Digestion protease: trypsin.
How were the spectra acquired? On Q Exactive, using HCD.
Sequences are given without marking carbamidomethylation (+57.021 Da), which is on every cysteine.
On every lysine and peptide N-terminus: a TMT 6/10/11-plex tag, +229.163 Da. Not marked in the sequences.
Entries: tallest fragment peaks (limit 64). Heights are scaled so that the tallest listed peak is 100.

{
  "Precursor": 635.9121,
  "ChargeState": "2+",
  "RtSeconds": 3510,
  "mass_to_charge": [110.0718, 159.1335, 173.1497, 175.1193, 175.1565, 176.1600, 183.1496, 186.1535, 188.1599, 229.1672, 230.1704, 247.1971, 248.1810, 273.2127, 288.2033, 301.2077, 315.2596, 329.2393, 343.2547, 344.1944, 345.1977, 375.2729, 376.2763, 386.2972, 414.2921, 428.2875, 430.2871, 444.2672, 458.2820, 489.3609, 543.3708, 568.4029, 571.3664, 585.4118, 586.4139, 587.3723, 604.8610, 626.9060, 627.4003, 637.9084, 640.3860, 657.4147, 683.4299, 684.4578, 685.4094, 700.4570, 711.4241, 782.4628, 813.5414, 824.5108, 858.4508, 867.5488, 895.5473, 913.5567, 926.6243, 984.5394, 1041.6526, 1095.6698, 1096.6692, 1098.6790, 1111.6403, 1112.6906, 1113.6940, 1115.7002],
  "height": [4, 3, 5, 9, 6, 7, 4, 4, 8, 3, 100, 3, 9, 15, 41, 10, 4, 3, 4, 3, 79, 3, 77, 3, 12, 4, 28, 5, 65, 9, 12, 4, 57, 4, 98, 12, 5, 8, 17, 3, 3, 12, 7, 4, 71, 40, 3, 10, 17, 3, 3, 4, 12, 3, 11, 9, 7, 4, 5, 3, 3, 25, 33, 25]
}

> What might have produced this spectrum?
DLLNPIK
Certainty: 99%
Close rivals: nothing close

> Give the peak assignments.
| m/z | ion |
|---|---|
| 230.17 | intact tag |
| 586.41 | y3+ |
| 345.20 | b1+ |
| 376.28 | y1+ |
| 685.41 | b4+ |
| 458.28 | b2+ |
| 571.37 | b3+ |
| 700.46 | y4+ |
| 430.29 | a2+ |
| 627.40 | p-NH3++ |
| 813.54 | y5+ |
| 543.37 | a3+ |
| 895.55 | b6+ |
| 657.41 | a4+ |
| 926.62 | y6+ |
| 782.46 | b5+ |
| 489.36 | y2+ |
| 626.91 | p-H2O++ |
| 683.43 | y4-NH3+ |
| 867.55 | a6+ |
| 568.40 | y3-H2O+ |

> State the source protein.
Inorganic pyrophosphatase 1b (PPA1, A0A669D8U9), residues 65 to 71.